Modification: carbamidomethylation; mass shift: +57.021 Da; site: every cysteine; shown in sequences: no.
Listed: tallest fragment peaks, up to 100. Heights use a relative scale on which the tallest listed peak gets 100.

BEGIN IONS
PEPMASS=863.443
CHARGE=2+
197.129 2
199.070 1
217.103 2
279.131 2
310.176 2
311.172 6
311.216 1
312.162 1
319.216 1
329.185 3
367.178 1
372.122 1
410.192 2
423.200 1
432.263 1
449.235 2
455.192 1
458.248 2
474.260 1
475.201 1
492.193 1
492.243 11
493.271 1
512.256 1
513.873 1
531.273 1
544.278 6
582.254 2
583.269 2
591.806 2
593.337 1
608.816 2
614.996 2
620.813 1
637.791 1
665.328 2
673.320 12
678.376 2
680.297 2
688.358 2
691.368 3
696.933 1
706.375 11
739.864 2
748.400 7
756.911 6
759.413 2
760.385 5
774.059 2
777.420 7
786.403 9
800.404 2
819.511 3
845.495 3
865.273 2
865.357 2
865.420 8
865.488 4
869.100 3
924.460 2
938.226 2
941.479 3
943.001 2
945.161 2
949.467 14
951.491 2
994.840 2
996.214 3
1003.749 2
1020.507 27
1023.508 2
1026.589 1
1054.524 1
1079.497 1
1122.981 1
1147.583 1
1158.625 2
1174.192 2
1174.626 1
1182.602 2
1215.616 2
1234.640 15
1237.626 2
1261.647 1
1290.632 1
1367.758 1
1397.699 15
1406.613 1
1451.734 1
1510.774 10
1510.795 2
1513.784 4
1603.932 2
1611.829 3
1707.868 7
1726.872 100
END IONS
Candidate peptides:
1. NTLYK(+86.04)AYLESFYK (90%)
Mods: hydroxyisobutyrylation on K5 | Molecular formula: C83H120N16O24 | Matched intensity: 39% | Backbone bonds with an ion: 10 of 12 | Protein: V-type proton ATPase subunit d 1 (Atp6v0d1, P51863) | Position in protein: 183-195 | Organism: Mus musculus | Stretches of unproven order: S10-F11, Y12-K13
Matched peaks: y8 (1020.51) | y9 (1234.64) | y10 (1397.70) | y7 (949.47) | y5 (673.32) | b5 (706.38) | b4 (492.24) | y11 (1510.77) | y6 (786.40) | b6 (777.42) | y4 (544.28) | b3-H2O (311.17) | b6-NH3 (760.39) | b3 (329.19) | y12 (1611.83) | b9 (1182.60) | y2 (310.18) | b9²⁺ (591.81) | y9-H2O²⁺ (608.82) | b2-NH3 (199.07)

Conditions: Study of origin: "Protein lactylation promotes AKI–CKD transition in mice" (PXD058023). Sample source (organism): Mus musculus. The sample: material: kidney. Cleaved with trypsin. Data acquired on timsTOF Pro. Processing: isotope clusters collapsed and converted to charge 1; other peaks left as measured.